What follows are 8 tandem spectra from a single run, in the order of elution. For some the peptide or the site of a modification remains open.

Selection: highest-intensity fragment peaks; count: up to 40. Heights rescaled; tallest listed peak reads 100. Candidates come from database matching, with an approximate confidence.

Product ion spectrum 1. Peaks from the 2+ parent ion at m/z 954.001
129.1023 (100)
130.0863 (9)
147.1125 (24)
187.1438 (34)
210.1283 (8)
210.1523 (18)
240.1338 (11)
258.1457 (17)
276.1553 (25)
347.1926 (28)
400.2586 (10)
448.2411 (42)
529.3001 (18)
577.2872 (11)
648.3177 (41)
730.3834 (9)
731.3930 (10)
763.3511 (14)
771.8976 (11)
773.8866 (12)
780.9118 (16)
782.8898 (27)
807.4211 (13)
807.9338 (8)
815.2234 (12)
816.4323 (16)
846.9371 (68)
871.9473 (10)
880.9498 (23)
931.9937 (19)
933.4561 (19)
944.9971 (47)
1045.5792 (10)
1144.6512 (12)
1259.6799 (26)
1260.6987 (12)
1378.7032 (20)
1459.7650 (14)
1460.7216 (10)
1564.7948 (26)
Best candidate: TLKGETTTK(+14.02)AVDAETAEK
Conf.: 85%
Labelled peaks:
* 129.1023 = y1-H2O+
* 130.0863 = y1-NH3+
* 147.1125 = y1+
* 187.1438 = a2+
* 258.1457 = y2-H2O+
* 276.1553 = y2+
* 347.1926 = y3+
* 400.2586 = b4+
* 448.2411 = y4+
* 529.3001 = b5+
* 577.2872 = y5+
* 648.3177 = y6+
* 730.3834 = b14++
* 731.3930 = b7+
* 763.3511 = y7+
* 771.8976 = b15-H2O++
* 773.8866 = y15-H2O++
* 780.9118 = b15++
* 782.8898 = y15++
* 807.4211 = b16-H2O++
* 816.4323 = b16++
* 846.9371 = y16++
* 871.9473 = b17-H2O++
* 880.9498 = b17++
* 933.4561 = y9+
* 944.9971 = p-H2O++
* 1045.5792 = b10+
* 1144.6512 = b11+
* 1259.6799 = b12+
* 1378.7032 = y13+
* 1459.7650 = b14+
* 1564.7948 = y15+

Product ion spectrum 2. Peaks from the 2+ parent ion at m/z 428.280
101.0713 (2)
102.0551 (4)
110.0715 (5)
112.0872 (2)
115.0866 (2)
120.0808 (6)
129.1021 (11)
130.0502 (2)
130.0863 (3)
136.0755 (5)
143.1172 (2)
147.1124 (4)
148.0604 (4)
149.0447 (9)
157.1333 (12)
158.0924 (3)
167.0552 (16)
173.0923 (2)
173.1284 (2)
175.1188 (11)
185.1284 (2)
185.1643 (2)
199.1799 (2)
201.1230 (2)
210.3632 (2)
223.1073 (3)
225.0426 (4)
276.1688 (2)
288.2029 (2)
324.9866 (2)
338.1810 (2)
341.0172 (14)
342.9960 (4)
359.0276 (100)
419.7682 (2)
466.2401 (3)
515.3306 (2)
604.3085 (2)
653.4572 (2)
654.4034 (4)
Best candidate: LARLLNR
Conf.: 50%
Labelled peaks:
* 112.0872 = imm(R-NH3)
* 157.1333 = a2+
* 158.0924 = y1-NH3+
* 175.1188 = y1+
* 185.1284 = b2+
* 419.7682 = p-NH3++
* 515.3306 = y4+
* 654.4034 = y5-NH3+

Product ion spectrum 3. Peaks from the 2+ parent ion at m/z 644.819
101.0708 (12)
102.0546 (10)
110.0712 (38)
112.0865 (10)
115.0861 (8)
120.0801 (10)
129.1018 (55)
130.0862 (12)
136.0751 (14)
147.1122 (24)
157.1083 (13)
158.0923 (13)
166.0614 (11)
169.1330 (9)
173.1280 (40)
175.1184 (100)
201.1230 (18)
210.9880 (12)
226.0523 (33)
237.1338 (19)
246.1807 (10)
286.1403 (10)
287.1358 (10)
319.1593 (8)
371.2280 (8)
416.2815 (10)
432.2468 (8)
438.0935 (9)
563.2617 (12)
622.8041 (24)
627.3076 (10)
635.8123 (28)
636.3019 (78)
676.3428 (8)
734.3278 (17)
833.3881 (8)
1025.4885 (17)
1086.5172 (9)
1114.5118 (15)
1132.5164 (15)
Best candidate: RGYSFTTTAER
Conf.: 60%
Labelled peaks:
* 102.0546 = imm(E)
* 112.0865 = imm(R-NH3)
* 120.0801 = imm(F)
* 136.0751 = imm(Y)
* 157.1083 = y1-H2O+
* 158.0923 = y1-NH3+
* 175.1184 = y1+
* 287.1358 = y2-NH3+
* 635.8123 = p-H2O++
* 636.3019 = p-NH3++
* 1086.5172 = a10+
* 1114.5118 = b10+
* 1132.5164 = y10+

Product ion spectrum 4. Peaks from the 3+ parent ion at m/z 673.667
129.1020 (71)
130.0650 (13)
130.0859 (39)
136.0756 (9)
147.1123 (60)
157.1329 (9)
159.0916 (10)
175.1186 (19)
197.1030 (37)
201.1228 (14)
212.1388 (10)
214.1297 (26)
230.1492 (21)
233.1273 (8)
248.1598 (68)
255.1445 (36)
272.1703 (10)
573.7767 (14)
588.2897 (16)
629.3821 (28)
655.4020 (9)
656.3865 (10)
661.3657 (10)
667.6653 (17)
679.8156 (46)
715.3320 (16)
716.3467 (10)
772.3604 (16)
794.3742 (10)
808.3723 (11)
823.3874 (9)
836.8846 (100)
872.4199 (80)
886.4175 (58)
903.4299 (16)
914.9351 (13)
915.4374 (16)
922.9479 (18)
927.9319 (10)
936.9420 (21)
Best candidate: GRPYNPSMSRPDAWGVTK
Conf.: 99%
Labelled peaks:
* 129.1020 = y1-H2O+
* 130.0859 = y1-NH3+
* 136.0756 = imm(Y)
* 147.1123 = y1+
* 159.0916 = imm(W)
* 197.1030 = b2-NH3+
* 201.1228 = VT internal
* 214.1297 = b2+
* 230.1492 = y2-H2O+
* 248.1598 = y2+
* 573.7767 = b10++
* 588.2897 = b5+
* 661.3657 = y6+
* 667.6653 = p-H2O+++
* 679.8156 = b12++
* 715.3320 = b13++
* 808.3723 = b14++
* 836.8846 = b15++
* 886.4175 = b16++
* 927.9319 = b17-H2O++
* 936.9420 = b17++

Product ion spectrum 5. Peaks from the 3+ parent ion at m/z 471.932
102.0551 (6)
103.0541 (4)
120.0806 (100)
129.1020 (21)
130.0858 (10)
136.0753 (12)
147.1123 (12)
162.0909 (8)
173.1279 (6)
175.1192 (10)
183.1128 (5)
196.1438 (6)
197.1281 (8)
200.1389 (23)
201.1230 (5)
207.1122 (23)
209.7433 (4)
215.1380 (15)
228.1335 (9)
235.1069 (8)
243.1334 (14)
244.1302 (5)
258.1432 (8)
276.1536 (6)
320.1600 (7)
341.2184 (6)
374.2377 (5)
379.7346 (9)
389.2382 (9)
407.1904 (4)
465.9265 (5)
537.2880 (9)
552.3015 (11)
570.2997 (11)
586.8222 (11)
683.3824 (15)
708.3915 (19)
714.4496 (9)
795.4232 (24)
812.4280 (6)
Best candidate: QLVNDIGKPSSQK
Conf.: 40%
Also possible: GAIVRNLESLGER (10%)
The fragments do not clearly separate these candidates.
Labelled peaks for the first candidate:
* 129.1020 = y1-H2O+
* 130.0858 = y1-NH3+
* 147.1123 = y1+
* 258.1432 = y2-NH3+
* 341.2184 = b3+
* 465.9265 = p-H2O+++
* 537.2880 = y10++
* 570.2997 = b11++
* 586.8222 = y11++
* 683.3824 = b6+

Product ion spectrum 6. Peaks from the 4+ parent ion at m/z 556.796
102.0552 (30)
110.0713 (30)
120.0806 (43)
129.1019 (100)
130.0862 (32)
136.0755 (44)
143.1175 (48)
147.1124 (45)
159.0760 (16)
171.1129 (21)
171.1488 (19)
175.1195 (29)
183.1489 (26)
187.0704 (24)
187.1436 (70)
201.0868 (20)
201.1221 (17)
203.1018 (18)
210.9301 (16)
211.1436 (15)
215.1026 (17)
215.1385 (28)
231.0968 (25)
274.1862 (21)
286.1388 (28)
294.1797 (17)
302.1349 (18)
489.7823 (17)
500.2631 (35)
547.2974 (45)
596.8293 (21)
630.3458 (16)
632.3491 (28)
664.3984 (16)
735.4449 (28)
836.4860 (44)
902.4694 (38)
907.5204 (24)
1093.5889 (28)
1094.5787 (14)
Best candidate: TLKGETTTEAVDAATAE(+14.02)KVFK
Conf.: 45%
Also possible: TLKGETTTEAVDAATAEK(+14.02)VFK (45%)
The fragments leave the site open.
Labelled peaks for the first candidate:
* 102.0552 = imm(E)
* 120.0806 = imm(F)
* 129.1019 = y1-H2O+
* 130.0862 = y1-NH3+
* 143.1175 = AV-CO internal
* 147.1124 = y1+
* 159.0760 = GE-CO internal
* 171.1129 = AV internal
* 187.0704 = GE internal
* 187.1436 = a2+
* 201.0868 = EA internal
* 203.1018 = TT internal
* 215.1026 = VD internal
* 215.1385 = b2+
* 231.0968 = ET internal
* 286.1388 = AVD internal
* 294.1797 = y2+
* 302.1349 = TEA internal
* 489.7823 = y9++
* 547.2974 = y10++
* 596.8293 = y11++
* 630.3458 = b6+
* 632.3491 = y12++
* 664.3984 = y5+
* 735.4449 = y6+
* 836.4860 = y7+
* 907.5204 = y8+
* 1093.5889 = y10+

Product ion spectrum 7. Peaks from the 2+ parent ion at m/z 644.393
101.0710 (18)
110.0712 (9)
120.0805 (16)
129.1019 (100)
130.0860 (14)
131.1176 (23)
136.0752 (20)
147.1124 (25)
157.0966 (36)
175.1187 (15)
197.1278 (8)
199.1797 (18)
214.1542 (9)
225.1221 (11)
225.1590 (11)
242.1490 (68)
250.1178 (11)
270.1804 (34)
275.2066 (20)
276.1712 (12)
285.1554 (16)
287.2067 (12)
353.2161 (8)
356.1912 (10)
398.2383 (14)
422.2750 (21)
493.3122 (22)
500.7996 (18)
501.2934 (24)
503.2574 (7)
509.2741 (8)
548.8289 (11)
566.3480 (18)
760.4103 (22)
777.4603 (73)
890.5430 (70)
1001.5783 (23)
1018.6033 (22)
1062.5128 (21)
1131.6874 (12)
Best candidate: GVLQLGNIAFKK
Conf.: 99%
Labelled peaks:
* 101.0710 = imm(Q)
* 120.0805 = imm(F)
* 129.1019 = a2+
* 130.0860 = y1-NH3+
* 147.1124 = y1+
* 157.0966 = b2+
* 214.1542 = LQ-CO internal
* 242.1490 = LQ internal
* 270.1804 = b3+
* 275.2066 = y2+
* 276.1712 = FK internal
* 285.1554 = LGN internal
* 356.1912 = GNIA internal
* 398.2383 = b4+
* 422.2750 = y3+
* 493.3122 = y4+
* 501.2934 = y9-NH3++
* 566.3480 = y10++
* 777.4603 = y7+
* 890.5430 = y8+
* 1001.5783 = y9-NH3+
* 1018.6033 = y9+
* 1131.6874 = y10+

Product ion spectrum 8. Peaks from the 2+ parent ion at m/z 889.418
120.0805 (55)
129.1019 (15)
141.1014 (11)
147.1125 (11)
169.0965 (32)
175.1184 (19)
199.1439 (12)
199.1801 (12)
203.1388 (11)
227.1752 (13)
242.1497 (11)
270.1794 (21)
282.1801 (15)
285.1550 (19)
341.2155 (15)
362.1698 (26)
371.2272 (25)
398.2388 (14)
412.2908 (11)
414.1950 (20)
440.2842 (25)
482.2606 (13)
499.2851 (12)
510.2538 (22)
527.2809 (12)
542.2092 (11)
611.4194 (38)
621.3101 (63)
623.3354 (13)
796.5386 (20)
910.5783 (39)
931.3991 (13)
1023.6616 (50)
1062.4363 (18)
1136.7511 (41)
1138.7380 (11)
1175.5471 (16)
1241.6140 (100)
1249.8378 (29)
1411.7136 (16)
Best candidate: VDFLQLMM(+15.99)NAHNNSK
Conf.: 60%
Labelled peaks:
* 120.0805 = imm(F)
* 129.1019 = y1-H2O+
* 147.1125 = y1+
* 362.1698 = b3+
* 931.3991 = y8+
* 1062.4363 = y9+
* 1175.5471 = y10+

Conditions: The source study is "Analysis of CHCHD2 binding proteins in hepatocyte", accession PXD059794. The sample was taken from Mus musculus. Sample conditions: material: primary hepatocytes; genotype: overexpression of human CHCHD2 (adenovirus); extract: co-immunoprecipitation eluate. Digested with trypsin. Acquired on Q Exactive HF.